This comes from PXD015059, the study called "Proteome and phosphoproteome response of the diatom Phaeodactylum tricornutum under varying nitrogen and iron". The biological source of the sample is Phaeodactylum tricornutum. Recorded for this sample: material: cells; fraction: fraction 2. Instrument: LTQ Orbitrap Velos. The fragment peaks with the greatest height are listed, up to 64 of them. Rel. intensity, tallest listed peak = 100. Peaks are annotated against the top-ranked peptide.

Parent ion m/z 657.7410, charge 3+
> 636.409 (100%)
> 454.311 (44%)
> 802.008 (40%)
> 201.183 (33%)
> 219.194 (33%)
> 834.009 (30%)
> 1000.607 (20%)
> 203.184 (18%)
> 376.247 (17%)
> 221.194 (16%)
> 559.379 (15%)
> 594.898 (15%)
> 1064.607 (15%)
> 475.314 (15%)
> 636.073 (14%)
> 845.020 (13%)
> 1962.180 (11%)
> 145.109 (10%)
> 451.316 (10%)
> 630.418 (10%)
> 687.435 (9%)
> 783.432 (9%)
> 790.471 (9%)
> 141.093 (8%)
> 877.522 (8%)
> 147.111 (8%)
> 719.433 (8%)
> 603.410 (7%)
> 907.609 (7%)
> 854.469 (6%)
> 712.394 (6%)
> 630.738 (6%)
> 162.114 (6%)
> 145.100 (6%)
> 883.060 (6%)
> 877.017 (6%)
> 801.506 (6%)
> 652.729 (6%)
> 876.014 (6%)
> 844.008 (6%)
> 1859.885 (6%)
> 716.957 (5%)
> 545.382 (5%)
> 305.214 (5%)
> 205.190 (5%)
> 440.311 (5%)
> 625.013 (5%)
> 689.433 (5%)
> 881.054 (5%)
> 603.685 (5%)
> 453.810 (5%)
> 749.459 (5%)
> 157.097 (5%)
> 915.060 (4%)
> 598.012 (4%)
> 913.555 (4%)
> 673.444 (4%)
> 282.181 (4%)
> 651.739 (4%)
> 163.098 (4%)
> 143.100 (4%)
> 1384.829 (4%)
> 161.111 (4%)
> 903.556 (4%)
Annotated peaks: 451.316 = y1 +K(itraq8); 712.394 = y3 +NM(ox); 783.432 = y4 +A; 854.469 = y5 +A; 1064.607 = y7 +PL; 376.247 = b1 +(itraq8)-A; 475.314 = b2 +V; 907.609 = b3 +K(itraq8); 454.311 = b3 2+; 559.379 = b5 2+ +PL; 594.898 = b6 2+ +A; 630.418 = b7 2+ +A; 687.435 = b8 2+ +N; 719.433 = y4-CH4SO; 790.471 = y5-CH4SO; 903.556 = y6-CH4SO; 1000.607 = y7-CH4SO; 636.409 = precursor-CH4SO 3+; 651.739 = precursor-H2O 3+; 282.181 = PLA internal; 305.214 = tag ion
Peptide: (itraq8)-AVK(itraq8)PLAANM(ox)K(itraq8)
ID confidence: 0.99
Bonds covered: 8 of 9
Precursor neutral mass: 1970.201 Da
Order not shown by the fragments: P4-L5